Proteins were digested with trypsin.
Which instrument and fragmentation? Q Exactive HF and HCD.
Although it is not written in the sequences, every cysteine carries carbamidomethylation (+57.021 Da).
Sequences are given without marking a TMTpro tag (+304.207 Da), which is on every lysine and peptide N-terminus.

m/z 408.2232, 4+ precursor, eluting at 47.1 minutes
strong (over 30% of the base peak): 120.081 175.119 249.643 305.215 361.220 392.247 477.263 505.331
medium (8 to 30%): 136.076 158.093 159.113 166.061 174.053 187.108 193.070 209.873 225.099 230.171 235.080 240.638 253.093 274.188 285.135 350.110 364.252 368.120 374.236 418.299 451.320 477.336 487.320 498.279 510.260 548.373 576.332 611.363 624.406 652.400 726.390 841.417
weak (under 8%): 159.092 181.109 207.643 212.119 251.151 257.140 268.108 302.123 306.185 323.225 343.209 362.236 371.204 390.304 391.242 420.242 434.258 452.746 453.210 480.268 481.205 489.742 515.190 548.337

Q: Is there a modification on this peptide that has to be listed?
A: None.

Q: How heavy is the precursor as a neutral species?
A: Subtract 1.00728 from the m/z and multiply the result by 4: 1628.864 Da.

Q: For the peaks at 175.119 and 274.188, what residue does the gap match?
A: gap=99.069; residue=valine (V); residue mass=99.068

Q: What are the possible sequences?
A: SLFHDDIHSVR - very high, 99%

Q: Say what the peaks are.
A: imm. F (120.081), y1-17 (158.093), internal SV-28 (159.113), y1 (175.119), internal SV (187.108), internal HS (225.099), y4-18^2+ (240.638), y4^2+ (249.643), internal IH (251.151), internal HD (253.093), internal FH-28 (257.140), y2 (274.188), internal FH (285.135), tag ion (305.215), y5^2+ (306.185), y3-18 (343.209), y3 (361.220), a1 (364.252), internal HDD (368.120), b1 (392.247), b5^2+ (452.746), internal DIHS (453.210), a2 (477.336), y4-18 (480.268), internal HDDI (481.205), b2-18 (487.320), y8^2+ (489.742), y4 (498.279), b2 (505.331), b6^2+ (510.260), internal FHDD (515.190), y5 (611.363), a3 (624.406), b3 (652.400), y6 (726.390), y7 (841.417)

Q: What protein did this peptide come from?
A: 11-beta-hydroxysteroid dehydrogenase 1 (Hsd11b1, P16232), residues 123 to 133 (other genes whose proteins hold it: 1).

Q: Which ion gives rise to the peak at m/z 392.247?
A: m/z 392.247 is labelled b1, which refers to the first residue (S), charge 1+.